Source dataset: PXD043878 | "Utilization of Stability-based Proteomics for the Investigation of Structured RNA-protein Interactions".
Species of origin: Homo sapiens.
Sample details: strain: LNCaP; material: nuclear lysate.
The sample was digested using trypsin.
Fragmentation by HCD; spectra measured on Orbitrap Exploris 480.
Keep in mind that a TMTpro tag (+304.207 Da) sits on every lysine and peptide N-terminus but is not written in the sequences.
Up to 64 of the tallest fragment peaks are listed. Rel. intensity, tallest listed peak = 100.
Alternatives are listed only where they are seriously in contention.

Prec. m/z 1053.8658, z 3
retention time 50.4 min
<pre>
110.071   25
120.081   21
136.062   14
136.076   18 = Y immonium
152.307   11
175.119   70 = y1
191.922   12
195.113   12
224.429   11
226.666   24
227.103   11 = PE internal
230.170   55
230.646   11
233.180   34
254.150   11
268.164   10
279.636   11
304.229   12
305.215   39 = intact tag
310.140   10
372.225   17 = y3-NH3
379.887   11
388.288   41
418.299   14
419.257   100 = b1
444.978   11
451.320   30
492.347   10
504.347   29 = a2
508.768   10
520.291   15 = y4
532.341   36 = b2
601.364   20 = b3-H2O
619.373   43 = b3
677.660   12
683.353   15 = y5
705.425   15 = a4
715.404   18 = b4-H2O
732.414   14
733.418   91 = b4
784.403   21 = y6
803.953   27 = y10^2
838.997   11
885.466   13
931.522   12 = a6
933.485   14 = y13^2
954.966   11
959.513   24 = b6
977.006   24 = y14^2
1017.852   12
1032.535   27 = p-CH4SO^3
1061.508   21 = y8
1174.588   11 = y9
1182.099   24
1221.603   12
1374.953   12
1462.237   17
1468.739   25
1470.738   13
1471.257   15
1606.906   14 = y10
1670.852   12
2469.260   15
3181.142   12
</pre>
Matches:
1) NLSNPEM[Oxidation]TSGSDKINYTYMLTR, 99%
Mods: oxidation on M7 | Theoretical neutral mass: 3158.5873 Da | Precursor mass error: -3.7 ppm | Share of listed intensity explained: 53% | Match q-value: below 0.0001 | From protein: NF-kappa-B-repressing factor (NKRF, O15226) | Species: Homo sapiens | Observed mass: 3158.576 Da